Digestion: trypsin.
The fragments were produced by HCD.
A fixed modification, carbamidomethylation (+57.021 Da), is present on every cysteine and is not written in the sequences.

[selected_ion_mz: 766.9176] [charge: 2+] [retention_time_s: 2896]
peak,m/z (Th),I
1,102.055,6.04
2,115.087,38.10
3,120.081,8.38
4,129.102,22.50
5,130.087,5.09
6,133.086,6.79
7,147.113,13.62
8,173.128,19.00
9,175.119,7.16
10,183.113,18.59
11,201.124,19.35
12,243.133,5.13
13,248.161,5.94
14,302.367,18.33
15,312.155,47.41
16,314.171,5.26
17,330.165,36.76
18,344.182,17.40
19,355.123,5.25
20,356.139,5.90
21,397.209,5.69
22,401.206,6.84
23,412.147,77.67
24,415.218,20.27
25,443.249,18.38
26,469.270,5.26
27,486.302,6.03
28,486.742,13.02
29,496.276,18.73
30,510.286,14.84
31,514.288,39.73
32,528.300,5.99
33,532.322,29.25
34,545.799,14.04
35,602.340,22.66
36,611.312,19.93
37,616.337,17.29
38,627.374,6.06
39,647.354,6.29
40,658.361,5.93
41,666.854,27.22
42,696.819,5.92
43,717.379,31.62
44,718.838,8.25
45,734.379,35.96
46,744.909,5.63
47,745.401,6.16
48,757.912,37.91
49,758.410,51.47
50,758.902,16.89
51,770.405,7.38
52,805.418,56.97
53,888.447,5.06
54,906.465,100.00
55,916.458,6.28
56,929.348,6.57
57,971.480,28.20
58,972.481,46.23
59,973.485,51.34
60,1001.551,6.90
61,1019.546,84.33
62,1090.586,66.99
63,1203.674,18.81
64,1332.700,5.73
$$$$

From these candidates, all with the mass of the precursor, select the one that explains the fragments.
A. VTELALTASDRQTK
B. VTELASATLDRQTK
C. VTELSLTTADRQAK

(A)
A count of matched b and y ions gives 21 for A, 17 for B and 11 for C.

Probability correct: 0.99
Fragment matches:
y1 +K: 147.11
y2 +T: 248.16
y4 +RQ: 532.32
y5 +D: 647.35
y6 +S: 734.38
y7 +A: 805.42
y8 +T: 906.47
y9 +L: 1019.55
y9^2: 510.29
y10 +A: 1090.59
y10^2: 545.80
y11 +L: 1203.67
y11^2: 602.34
y12 +E: 1332.70
y12^2: 666.85
y13^2 +T: 717.38
b2 +VT: 201.12
b3 +E: 330.17
b4 +L: 443.25
b5 +A: 514.29
b6 +L: 627.37
y1-18: 129.10
y1-17: 130.09
y8-18: 888.45
y9-18: 1001.55
b2-18: 183.11
b3-18: 312.16
b5-18: 496.28
a2: 173.13
precursor-18^2: 757.91
precursor-17^2: 758.41
internal EL: 243.13
internal ELA: 314.17
internal TEL: 344.18
internal TELA: 415.22
imm. E: 102.06